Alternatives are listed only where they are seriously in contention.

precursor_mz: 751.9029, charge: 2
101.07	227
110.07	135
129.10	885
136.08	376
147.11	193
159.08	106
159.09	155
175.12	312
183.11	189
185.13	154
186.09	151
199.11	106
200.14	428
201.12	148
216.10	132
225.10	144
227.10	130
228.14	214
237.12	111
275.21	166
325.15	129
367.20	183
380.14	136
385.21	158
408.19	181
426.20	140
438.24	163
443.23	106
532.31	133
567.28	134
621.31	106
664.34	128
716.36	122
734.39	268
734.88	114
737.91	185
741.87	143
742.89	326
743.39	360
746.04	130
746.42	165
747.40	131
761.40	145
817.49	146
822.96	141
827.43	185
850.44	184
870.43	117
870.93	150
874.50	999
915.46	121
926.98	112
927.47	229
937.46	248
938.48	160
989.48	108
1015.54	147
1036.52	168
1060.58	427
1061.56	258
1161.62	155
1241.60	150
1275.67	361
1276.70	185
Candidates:
- QVNTWGATLNASIK, 0.99
PTMs: none; Formula: C66H107N19O21; Theoretical neutral mass: 1501.7889 Da; Error: +1.6 ppm; Intensity explained: 41%; Protein match: Oligopeptidase F (DEACI_1797, A0A8S0WN92); Protein positions: 228-241; Observed mass: 1501.791 Da
Assignments: 147.11 y_1; 532.31 y_5; 817.49 y_8; 874.50 y_9; 1060.58 y_10; 1161.62 y_11; 1275.67 y_12; 228.14 b_2; 443.23 b_4; 129.10 y_1-H2O; 325.15 b_3-NH3; 426.20 b_4-NH3; 101.07 a_1; 200.14 a_2; 742.89 precursor-H2O++; 743.39 precursor-NH3++; 159.09 imm(W)

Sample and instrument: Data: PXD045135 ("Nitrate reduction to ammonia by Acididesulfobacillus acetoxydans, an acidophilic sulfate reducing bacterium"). The sample was sourced from Acididesulfobacillus acetoxydans. Sample conditions: strain: DSM 29876; material: cells; medium: anoxic basal medium with glycerol and yeast extract; time: mid-exponential phase; treatment: nitrate as electron acceptor (20 mM nitrate). The proteins were cleaved with trypsin. Note that the data were acquired on Orbitrap Exploris 480 with HCD fragmentation.